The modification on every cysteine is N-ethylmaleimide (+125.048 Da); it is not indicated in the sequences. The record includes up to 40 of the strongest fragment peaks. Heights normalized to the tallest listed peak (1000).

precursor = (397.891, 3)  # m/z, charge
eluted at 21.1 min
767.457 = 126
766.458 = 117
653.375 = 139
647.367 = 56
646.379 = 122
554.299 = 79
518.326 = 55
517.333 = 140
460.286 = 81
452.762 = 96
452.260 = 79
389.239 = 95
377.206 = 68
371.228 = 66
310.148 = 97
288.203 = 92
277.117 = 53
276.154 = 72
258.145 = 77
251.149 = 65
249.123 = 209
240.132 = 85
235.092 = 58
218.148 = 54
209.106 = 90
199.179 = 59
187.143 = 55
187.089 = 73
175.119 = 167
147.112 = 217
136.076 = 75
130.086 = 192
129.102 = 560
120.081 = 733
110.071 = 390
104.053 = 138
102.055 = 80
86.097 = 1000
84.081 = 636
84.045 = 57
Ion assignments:
y1 +K	147.112
y2 +A	218.148
y4 +NK	460.286
b5++	310.148
y1-H2O	129.102
y1-NH3	130.086
b3-H2O++	187.089
imm K-NH3	84.081
imm L/I	86.097
imm M	104.053
What it could be: {"KMMLDLNKAK": 0.90}
Elemental formula: C51H94N14O14S2 | Monoisotopic mass: 1190.6515 Da | Intensity explained: 45% | Bonds covered: 4 of 9 | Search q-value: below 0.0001 | Protein: Trifunctional enzyme subunit beta, mitochondrial (Hadhb, Q60587) | Precursor neutral mass: 1190.651 Da | Order not fixed by the main ion series: K1-D5, N7-K8

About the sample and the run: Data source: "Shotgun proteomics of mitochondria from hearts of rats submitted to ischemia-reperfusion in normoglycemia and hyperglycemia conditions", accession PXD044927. Organism(s): Rattus norvegicus. Recorded for this sample: material: cardiac mitochondria; treatment: ex vivo ischemia-reperfusion; medium: hyperglycemic Krebs-Henseleit buffer. Protease used: trypsin. Mass spectrometer used: Q Exactive HF.